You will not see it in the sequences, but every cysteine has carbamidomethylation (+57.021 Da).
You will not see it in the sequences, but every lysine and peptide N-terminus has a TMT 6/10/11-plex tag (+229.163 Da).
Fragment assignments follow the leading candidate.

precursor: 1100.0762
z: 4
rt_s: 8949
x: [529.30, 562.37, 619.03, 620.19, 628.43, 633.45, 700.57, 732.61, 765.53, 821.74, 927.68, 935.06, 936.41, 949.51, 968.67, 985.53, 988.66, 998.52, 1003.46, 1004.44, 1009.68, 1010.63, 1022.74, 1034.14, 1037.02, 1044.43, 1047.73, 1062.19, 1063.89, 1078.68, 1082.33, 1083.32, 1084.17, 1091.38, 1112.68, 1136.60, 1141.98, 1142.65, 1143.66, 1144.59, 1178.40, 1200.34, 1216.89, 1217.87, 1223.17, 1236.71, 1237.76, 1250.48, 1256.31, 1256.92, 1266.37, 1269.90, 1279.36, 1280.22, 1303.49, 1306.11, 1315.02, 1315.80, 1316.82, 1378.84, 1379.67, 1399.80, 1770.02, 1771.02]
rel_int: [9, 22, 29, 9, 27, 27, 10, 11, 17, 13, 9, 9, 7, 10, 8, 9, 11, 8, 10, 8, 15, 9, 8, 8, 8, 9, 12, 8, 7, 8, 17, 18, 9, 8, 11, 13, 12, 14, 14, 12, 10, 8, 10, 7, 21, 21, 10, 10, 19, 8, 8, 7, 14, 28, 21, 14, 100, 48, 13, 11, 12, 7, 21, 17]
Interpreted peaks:
529.30,b3
562.37,y3
619.03,b10^2
628.43,b4
633.45,y4
700.57,b11^2
732.61,y5
1009.68,b8
1010.63,b8 isotope
1082.33,b18-H2O^2
1091.38,b18^2
1236.71,b10
1237.76,b10 isotope
1266.37,y22^2
1315.02,y23^2
1378.84,y24^2
1399.80,b11
1770.02,b14
1771.02,b14 isotope
Assignment: AIDVPGQVQVYELQPSNLEADQPLQAIMEMGAVAADK
Reliability: 0.90
Modifications: only the fixed ones
Formula: C187[13C]8H316N46[15N]2O62S2
Calculated monoisotopic mass: 4396.2700 Da
Matched intensity: 41%
Bond coverage: 12 of 36
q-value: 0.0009
From protein: BAG family molecular chaperone regulator 3 (BAG3, O95817)
Position in protein: 498-534
Organism: Homo sapiens

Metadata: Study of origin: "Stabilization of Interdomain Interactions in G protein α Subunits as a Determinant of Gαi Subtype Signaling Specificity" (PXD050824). The analysed material came from Homo sapiens. Peptides were generated by digestion with trypsin. Fragment spectra were generated by CID and measured on Orbitrap Fusion. MS2 resolution: low (0.5 m/z tolerance).